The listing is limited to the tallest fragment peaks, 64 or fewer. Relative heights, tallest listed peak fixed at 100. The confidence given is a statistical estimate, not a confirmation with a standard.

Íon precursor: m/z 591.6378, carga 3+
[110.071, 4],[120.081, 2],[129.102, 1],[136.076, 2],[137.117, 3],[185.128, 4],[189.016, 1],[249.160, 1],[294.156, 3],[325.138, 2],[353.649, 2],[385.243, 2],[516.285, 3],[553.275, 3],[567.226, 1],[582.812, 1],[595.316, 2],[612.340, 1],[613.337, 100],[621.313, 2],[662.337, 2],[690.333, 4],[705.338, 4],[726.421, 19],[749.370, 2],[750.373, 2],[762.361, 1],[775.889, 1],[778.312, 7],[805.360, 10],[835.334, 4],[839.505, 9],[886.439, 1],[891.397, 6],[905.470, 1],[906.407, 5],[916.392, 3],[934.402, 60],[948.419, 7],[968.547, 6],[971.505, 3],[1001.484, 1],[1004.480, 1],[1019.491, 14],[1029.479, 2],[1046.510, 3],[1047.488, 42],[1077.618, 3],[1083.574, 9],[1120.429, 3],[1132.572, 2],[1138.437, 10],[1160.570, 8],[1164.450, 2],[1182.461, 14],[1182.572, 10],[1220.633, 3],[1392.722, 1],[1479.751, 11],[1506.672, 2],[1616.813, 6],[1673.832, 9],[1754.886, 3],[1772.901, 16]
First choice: VGHSTAHDEIIPMSIR(+10)
Est. probability: 99%
Modified residues: a heavy SILAC label on R16; Elemental formula: C69[13C]6H123N19[15N]4O24S; Cleavages seen: 13 of 15; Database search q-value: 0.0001; Order not shown by the fragments: T5-A6, S14-I15
Assigned peaks: 110.071 immonium H, 129.102 a2, 185.128 y1, 294.156 b3, 385.243 y3, 516.285 y4, 553.275 b6, 613.337 y5, 662.337 a7, 690.333 b7, 726.421 y6, 805.360 b8, 839.505 y7, 906.407 a9, 916.392 b9-18, 934.402 b9, 968.547 y8, 1019.491 a10, 1029.479 b10-18, 1047.488 b10, 1083.574 y9, 1132.572 a11, 1160.570 b11, 1220.633 y10, 1392.722 y12, 1479.751 y13, 1616.813 y14, 1673.832 y15, 1772.901 p

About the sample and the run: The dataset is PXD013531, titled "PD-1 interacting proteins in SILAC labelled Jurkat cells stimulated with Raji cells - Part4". The sample originates from Homo sapiens. The sample: strain: Jurkat T cells with heavy-labelled Raji B cells; material: PD-1-OST affinity-purified complexes from cell lysate; extract: Strep-Tactin affinity purification. The enzyme used for digestion was trypsin. Instrument of acquisition: Orbitrap Fusion Lumos. Fragment m/z values are singly charged equivalents where a charge could be assigned, and as recorded otherwise.